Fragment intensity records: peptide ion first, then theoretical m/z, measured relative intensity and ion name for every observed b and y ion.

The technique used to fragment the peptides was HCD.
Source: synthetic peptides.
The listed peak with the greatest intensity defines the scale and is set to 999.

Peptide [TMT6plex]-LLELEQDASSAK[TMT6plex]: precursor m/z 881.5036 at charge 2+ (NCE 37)
343.254 | 829 b1; 376.276 | 460 y1; 447.313 | 250 y2; 456.338 | 490 b2; 534.345 | 270 y3
585.381 | 999 b3; 621.377 | 340 y4; 692.414 | 719 y5; 698.465 | 370 b4; 807.441 | 250 y6
827.508 | 420 b5; 935.500 | 270 y7; 955.566 | 160 b6; 1064.542 | 280 y8; 1070.593 | 509 b7
1141.630 | 160 b8; 1177.626 | 250 y9; 1228.662 | 110 b9; 1306.669 | 190 y10; 1315.694 | 50 b10
1386.731 | 40 b11; 1419.753 | 220 y11

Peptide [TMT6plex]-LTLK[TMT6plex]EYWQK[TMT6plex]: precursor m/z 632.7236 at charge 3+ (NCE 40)
343.254 | 829 b1; 376.276 | 999 y1; 444.302 | 729 b2; 457.826 | 250 b4++; 504.334 | 839 y2
522.347 | 959 b5++; 557.386 | 290 b3; 603.879 | 619 b6++; 670.392 | 250 y6++; 690.414 | 889 y3
696.918 | 350 b7++; 726.934 | 250 y7++; 760.948 | 250 b8++; 777.458 | 430 y8++; 853.477 | 679 y4
914.644 | 100 b4; 982.520 | 599 y5; 1043.687 | 200 b5; 1206.750 | 190 b6; 1392.829 | 80 b7

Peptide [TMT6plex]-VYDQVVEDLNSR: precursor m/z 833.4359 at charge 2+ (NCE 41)
175.119 | 340 y1; 262.151 | 130 y2; 329.239 | 480 b1; 376.194 | 100 y3; 489.278 | 999 y4
492.302 | 160 b2; 604.305 | 220 y5; 607.329 | 749 b3; 733.348 | 60 y6; 735.387 | 569 b4
832.416 | 90 y7; 834.456 | 320 b5; 931.484 | 60 y8; 933.524 | 70 b6; 1059.543 | 220 y9
1062.567 | 30 b7; 1174.570 | 50 y10; 1177.594 | 110 b8; 1337.633 | 100 y11

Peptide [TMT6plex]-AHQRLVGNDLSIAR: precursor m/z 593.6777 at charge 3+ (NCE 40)
175.119 | 919 y1; 246.156 | 90 y2; 283.666 | 110 b3++; 301.207 | 170 b1; 361.717 | 180 b4++
438.266 | 340 b2; 446.272 | 180 y4; 553.325 | 90 b8++; 559.356 | 739 y5; 566.325 | 150 b3
610.839 | 999 b9++; 667.381 | 180 b10++; 674.383 | 120 y6; 710.897 | 270 b11++; 802.957 | 130 b13++
845.448 | 430 y8; 944.516 | 240 y9; 1057.600 | 170 y10

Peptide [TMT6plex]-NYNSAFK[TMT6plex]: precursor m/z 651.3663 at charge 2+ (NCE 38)
344.213 | 709 b1; 376.276 | 999 y1; 507.276 | 400 b2; 523.344 | 500 y2; 594.381 | 310 y3
621.319 | 310 b3; 681.413 | 370 y4; 708.351 | 310 b4; 779.389 | 350 b5; 795.456 | 400 y5
926.457 | 230 b6; 958.520 | 400 y6

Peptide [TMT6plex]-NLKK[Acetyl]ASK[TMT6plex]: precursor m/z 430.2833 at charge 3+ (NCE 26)
232.158 | 10 y2++; 293.200 | 120 b3++; 352.729 | 120 y4++; 376.276 | 250 y1; 378.252 | 310 b4++
413.771 | 220 b5++; 457.297 | 30 b2; 463.308 | 999 y2; 534.345 | 689 y3; 585.392 | 260 b3
704.450 | 190 y4

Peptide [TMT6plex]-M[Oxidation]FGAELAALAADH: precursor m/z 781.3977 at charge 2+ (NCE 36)
156.077 | 999 y1; 271.104 | 460 y2; 342.141 | 250 y3; 377.206 | 60 b1; 413.178 | 230 y4
524.274 | 20 b2; 526.262 | 80 y5; 581.295 | 30 b3; 597.299 | 60 y6; 652.333 | 60 b4
668.336 | 30 y7; 781.375 | 370 b5; 894.459 | 130 b6; 965.496 | 140 b7; 1036.533 | 210 b8
1038.521 | 10 y11; 1149.618 | 50 b9; 1185.590 | 10 y12; 1220.655 | 30 b10; 1291.692 | 20 b11
1406.719 | 20 b12

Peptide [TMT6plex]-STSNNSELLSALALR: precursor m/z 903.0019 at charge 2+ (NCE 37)
175.119 | 949 y1; 288.203 | 210 y2; 317.202 | 490 b1; 359.240 | 150 y3; 418.250 | 330 b2
472.324 | 120 y4; 505.282 | 190 b3; 543.361 | 130 y5; 619.325 | 240 b4; 630.393 | 270 y6
733.368 | 310 b5; 743.477 | 200 y7; 820.400 | 180 b6; 856.561 | 450 y8; 949.442 | 999 b7
985.604 | 160 y9; 1062.526 | 609 b8; 1072.636 | 250 y10; 1175.611 | 280 b9; 1186.679 | 210 y11
1262.643 | 170 b10; 1300.722 | 200 y12; 1333.680 | 180 b11; 1387.754 | 310 y13; 1446.764 | 130 b12
1488.802 | 310 y14; 1517.801 | 110 b13; 1630.885 | 220 b14

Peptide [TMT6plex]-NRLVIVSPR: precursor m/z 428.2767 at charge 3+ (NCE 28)
175.119 | 290 y1; 229.640 | 40 y4++; 250.661 | 929 b2++; 272.172 | 110 y2; 286.182 | 70 y5++
307.203 | 150 b3++; 344.213 | 40 b1; 356.737 | 250 b4++; 359.204 | 340 y3; 413.279 | 380 b5++
458.272 | 759 y4; 462.813 | 380 b6++; 470.309 | 30 y8++; 506.329 | 999 b7++; 554.856 | 100 b8++
571.356 | 470 y5; 670.425 | 140 y6; 712.467 | 20 b4; 783.509 | 140 y7; 825.551 | 20 b5